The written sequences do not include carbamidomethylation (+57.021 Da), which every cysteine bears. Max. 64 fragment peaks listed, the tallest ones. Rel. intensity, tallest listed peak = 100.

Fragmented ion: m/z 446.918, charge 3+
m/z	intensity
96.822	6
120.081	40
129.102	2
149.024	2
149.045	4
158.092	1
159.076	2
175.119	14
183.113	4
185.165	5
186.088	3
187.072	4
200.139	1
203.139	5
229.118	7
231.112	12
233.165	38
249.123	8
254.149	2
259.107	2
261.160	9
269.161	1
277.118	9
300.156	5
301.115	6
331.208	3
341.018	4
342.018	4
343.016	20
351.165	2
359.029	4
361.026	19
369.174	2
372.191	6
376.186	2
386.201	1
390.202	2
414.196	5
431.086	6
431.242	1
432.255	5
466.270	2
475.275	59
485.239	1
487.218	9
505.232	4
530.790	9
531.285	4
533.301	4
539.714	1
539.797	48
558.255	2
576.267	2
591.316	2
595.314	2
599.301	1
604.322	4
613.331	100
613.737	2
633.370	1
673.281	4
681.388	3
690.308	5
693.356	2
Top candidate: unassigned
Observed mass: 1337.732 Da

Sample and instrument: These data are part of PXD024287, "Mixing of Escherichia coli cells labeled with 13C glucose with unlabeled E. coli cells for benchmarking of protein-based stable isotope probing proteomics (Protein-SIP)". The sample derives from Escherichia coli. Sample details: strain: K-12; material: cell pellet; medium: M9 minimal medium with glucose. The digesting enzyme was trypsin. Tandem mass spectra were obtained on Q Exactive Plus by means of HCD fragmentation.